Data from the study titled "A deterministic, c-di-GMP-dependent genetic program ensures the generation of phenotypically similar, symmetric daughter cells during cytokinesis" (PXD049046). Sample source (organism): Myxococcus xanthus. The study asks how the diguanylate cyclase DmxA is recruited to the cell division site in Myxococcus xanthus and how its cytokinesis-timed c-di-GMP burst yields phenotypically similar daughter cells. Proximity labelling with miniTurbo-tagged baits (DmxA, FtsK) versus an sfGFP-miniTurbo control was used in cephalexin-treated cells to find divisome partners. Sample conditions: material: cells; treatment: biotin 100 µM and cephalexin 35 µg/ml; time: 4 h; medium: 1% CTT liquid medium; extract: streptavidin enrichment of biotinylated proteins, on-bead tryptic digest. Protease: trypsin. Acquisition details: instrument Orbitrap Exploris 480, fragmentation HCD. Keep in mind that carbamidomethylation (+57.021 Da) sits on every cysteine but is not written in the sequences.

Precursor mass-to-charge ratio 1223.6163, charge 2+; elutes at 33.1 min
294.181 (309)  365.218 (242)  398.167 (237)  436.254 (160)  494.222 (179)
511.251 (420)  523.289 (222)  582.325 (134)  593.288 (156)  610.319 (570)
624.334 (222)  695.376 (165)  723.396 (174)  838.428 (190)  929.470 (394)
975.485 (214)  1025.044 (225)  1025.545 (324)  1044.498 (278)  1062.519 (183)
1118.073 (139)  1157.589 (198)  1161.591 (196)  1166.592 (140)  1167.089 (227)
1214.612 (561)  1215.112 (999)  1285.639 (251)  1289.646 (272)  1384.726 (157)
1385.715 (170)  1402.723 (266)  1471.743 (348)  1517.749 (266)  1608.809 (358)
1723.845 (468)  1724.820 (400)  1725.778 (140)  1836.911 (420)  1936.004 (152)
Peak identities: 294.18 y2 +FK, 365.22 y3 +A, 436.25 y4 +A, 523.29 y5 +S, 624.33 y6 +T, 695.38 y7 +A, 929.47 y9 +SF, 1044.50 y10 +D, 1157.59 y11 +I, 1285.64 y12 +Q, 1384.73 y13 +V, 1471.74 y14 +S, 1608.81 y15 +H, 1723.85 y16 +D, 1836.91 y17 +I, 1025.04 y19(2+) +LV, 1118.07 y21(2+) +AD, 1166.59 y22(2+) +P, 398.17 b4, 511.25 b5 +L, 610.32 b6 +V, 723.40 b7 +I, 838.43 b8 +D, 975.49 b9 +H, 1062.52 b10 +S, 1161.59 b11 +V, 1289.65 b12 +Q, 1402.72 b13 +I, 1517.75 b14 +D, 494.22 b5-NH3, 593.29 b6-NH3, 1385.72 b13-NH3, 582.33 a6, 1214.61 precursor-H2O(2+), 1215.11 precursor-NH3(2+), 1025.55 y19(2+) isotope, 1167.09 y22(2+) isotope
Best candidate: NPADLVIDHSVQIDSFATSAAFK
Reliability: confident, 99%
Mods: none
Elemental formula: C109H168N28O36
Error: +0.2 ppm
Intensity explained: 94%
Bonds covered: 19 of 22
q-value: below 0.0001
Precursor neutral mass: 2445.218 Da
Order taken from the database: A3-D4, S15-F16, F22-K23